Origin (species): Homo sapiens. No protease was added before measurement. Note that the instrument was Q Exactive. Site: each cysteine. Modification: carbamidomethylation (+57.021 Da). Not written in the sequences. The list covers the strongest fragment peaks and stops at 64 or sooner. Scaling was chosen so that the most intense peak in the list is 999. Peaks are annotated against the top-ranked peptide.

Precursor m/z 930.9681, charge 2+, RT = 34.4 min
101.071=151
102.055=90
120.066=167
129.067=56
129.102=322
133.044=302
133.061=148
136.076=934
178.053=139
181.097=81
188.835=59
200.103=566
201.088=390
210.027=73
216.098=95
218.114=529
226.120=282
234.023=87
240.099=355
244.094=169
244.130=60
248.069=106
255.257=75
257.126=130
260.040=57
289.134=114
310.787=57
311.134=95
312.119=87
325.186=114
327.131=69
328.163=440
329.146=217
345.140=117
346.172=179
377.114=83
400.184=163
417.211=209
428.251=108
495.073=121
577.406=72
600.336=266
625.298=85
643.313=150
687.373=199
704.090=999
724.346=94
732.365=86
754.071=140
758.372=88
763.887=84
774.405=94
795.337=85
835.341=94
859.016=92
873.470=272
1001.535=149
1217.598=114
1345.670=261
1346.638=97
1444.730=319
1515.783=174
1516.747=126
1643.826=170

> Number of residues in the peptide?
A total of 18 residues.

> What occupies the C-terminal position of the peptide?
Alanine, written A.

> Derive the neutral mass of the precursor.
Evaluating 2 × (m/z − 1.00728) gives 1859.922 Da.

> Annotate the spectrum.
101.071 imm(Q); 102.055 imm(E); 200.103 y2-H2O; 201.088 y2-NH3; 218.114 y2; 327.131 int. QES-H2O; 328.163 y3-H2O; 329.146 y3-NH3; 345.140 int. QES; 346.172 y3; 400.184 y4-NH3; 417.211 y4; 428.251 int. KDAL; 600.336 b6; 687.373 b7; 758.372 b15²⁺; 774.405 b8; 873.470 b9; 1001.535 b10; 1217.598 b12; 1345.670 b13; 1444.730 b14; 1515.783 b15; 1643.826 b16

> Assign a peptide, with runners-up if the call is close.
TAKDALSSVQESQVAQQA - very high, 99%

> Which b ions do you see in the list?
b6, b7, b8, b9, b10, b12, b13, b14, b15 and b16.

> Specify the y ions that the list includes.
y2, y3 and y4.

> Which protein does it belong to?
Apolipoprotein C-III (APOC3, P02656), residues 42 to 59.

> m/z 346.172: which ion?
Peak at m/z 346.172, assigned y3: the last 3 residues (QQA), charge 1+.